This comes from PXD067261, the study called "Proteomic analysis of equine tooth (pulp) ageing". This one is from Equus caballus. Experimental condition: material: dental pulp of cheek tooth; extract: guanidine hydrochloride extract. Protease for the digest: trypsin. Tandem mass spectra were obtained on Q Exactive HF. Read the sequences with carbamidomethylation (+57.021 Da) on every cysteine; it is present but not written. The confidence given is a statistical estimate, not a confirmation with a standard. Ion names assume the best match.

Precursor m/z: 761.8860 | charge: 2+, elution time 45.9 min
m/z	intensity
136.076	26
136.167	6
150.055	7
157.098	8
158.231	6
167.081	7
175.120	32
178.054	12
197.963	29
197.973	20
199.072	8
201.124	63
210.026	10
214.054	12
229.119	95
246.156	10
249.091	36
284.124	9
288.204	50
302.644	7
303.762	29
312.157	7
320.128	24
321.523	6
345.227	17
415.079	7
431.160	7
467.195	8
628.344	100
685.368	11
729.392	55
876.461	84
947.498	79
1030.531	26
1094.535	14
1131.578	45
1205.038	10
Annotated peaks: 175.120 (y1); 246.156 (y2); 345.227 (y3); 628.344 (y6); 729.392 (y7); 876.461 (y8); 947.498 (y9); 1094.535 (y10); 229.119 (b2); 1030.531 (y10-CH4SO); 1131.578 (y11-CH4SO); 201.124 (a2); 249.091 (int(TM(ox))); 284.124 (int(PGE)); 320.128 (int(TM(ox)A)); 467.195 (int(TM(ox)AF))
Proposed peptide: VEVTM(ox)AFTPGEVAR
P(correct): 99%
Other possibilities: none close
PTMs: oxidation on M5
Elemental formula: C66H107N17O22S
Precursor mass error: +5.1 ppm
Matched intensity: 71%
Cleavages seen: 9 of 13
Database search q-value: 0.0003
Source protein: Integrin subunit alpha M (ITGAM, F7ASK6)
Protein positions: 648-661
Measured neutral mass: 1521.757 Da
Order not shown by the fragments: V1-E2, V3-T4, P9-E11